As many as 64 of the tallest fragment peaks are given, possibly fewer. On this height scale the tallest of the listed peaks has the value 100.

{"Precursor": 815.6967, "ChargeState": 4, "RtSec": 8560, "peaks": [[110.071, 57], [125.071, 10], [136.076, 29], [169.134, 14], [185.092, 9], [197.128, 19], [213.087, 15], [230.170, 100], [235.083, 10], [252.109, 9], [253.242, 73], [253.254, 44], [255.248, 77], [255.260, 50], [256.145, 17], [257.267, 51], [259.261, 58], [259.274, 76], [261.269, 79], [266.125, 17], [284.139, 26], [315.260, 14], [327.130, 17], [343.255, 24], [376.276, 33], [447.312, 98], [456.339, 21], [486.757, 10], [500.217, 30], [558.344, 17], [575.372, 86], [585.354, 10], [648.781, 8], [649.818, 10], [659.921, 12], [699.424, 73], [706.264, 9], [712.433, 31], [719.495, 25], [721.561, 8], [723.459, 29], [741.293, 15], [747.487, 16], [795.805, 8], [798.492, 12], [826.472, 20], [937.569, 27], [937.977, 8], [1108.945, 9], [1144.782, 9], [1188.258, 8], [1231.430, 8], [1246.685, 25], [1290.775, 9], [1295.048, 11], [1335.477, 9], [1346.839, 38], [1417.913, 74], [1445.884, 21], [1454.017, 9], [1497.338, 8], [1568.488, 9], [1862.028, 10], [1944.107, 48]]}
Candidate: (+229.16)-LLGADVRPVPVVPWTDPDNYNHQAK(+229.16)
Confidence: good
Close rivals: n/a
Chemical formula: C143[13C]8H233N37[15N]2O41
Calculated mass: 3258.7555 Da
Intensity explained: 43%
Bond coverage: 11 of 24
From protein: Cysteine synthase 1 (MGAL_10B017601, A0A8B6CM37)
Taxon: Mytilus galloprovincialis
Peak annotations:
m/z 110.071: imm. H
m/z 136.076: imm. Y
m/z 230.170: cleaved tag
m/z 315.260: a(1)
m/z 327.130: int. PDN
m/z 343.255: b(1)
m/z 376.276: y(1)
m/z 447.312: y(2)
m/z 456.339: b(2)
m/z 486.757: y(6)-NH3²⁺
m/z 500.217: int. PWTD
m/z 558.344: y(3)-NH3
m/z 575.372: y(3)
m/z 649.818: y(9)-NH3²⁺
m/z 699.424: b(5)
m/z 712.433: y(4)
m/z 723.459: b(12)²⁺
m/z 741.293: int. PDNYNH
m/z 798.492: b(6)
m/z 826.472: y(5)
m/z 937.569: b(7)-NH3
m/z 1346.839: b(11)

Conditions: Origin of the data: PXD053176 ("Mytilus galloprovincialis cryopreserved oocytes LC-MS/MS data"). The biological material was derived from Mytilus galloprovincialis. The sample: material: oocytes; multiplexed conditions: seawater control, DMSO 1.5 M, ethylene glycol 1.5 M, each cryoprotectant with flash freezing or monitored slow freezing; fraction: 6. Protease: trypsin. Measured on LTQ Orbitrap Elite.